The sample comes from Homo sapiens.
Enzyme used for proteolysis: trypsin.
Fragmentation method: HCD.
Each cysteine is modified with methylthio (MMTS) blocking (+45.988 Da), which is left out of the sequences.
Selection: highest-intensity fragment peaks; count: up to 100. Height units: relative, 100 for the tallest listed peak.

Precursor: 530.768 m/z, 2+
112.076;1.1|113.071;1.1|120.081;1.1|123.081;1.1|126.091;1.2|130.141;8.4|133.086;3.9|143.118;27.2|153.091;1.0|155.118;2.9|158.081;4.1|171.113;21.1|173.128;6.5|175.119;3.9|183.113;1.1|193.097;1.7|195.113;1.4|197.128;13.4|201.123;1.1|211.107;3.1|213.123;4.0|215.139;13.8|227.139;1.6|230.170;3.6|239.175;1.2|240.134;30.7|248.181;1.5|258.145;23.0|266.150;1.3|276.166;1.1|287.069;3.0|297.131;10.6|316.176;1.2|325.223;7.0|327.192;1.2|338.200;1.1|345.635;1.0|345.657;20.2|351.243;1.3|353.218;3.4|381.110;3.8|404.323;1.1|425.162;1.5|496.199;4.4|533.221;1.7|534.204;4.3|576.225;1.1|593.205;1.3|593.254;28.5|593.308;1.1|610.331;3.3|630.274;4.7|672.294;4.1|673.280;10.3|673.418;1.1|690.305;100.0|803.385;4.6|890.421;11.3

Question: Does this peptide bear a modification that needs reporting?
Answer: No modifications to list.

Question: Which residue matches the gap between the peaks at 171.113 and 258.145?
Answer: gap=87.032; residue=serine (S); residue mass=87.032

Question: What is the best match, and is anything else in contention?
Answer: GLSLPPACTR (confidence 99%)

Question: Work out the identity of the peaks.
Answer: 175.12 y1; 276.17 y2; 425.16 y3; 496.20 y4; 593.25 y5; 297.13 y5^2+; 690.31 y6; 345.66 y6^2+; 803.39 y7; 890.42 y8; 171.11 b2; 258.15 b3; 576.23 y5-NH3; 672.29 y6-H2O; 673.28 y6-NH3; 240.13 b3-H2O; 353.22 b4-H2O; 143.12 a2; 173.13 internal LS-CO; 183.11 internal LS-H2O; 195.11 internal PP; 201.12 internal LS; 266.15 internal PPA

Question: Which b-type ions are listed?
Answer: b2 and b3.

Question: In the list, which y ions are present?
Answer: y1, y2, y3, y4, y5, y6, y7 and y8.

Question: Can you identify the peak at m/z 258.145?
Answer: m/z 258.145 is due to b3, that is, the first 3 residues (GLS), charge 1+.

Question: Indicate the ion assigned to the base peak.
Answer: m/z: 690.305 | Ion: y6 | Description: the last 6 residues (PPACTR), charge 1+